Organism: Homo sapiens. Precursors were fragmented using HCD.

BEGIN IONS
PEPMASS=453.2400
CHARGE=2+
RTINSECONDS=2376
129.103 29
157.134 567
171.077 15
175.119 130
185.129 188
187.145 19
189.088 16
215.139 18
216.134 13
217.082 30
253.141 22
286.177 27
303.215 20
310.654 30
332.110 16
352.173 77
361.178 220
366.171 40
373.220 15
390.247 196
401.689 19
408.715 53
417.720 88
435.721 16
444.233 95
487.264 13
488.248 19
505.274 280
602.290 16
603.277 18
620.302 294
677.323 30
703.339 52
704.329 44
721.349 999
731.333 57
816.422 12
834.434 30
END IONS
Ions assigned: 175.12 is y1 | 303.22 is y2 | 390.25 is y3 | 505.27 is y4 | 253.14 is y4^2+ | 620.30 is y5 | 310.65 is y5^2+ | 721.35 is y6 | 361.18 is y6^2+ | 834.43 is y7 | 417.72 is y7^2+ | 185.13 is b2 | 286.18 is b3 | 373.22 is y3-NH3 | 487.26 is y4-H2O | 488.25 is y4-NH3 | 602.29 is y5-H2O | 603.28 is y5-NH3 | 703.34 is y6-H2O | 704.33 is y6-NH3 | 352.17 is y6-H2O^2+ | 816.42 is y7-H2O | 408.72 is y7-H2O^2+ | 157.13 is a2 | 444.23 is parent-H2O^2+ | 187.15 is int LT-CO | 189.09 is int TD-CO | 215.14 is int LT | 216.13 is int SK | 217.08 is int TD | 332.11 is int TDD
Candidate: ALTDDSKR, confident
Modifications: none; Order taken from the database: none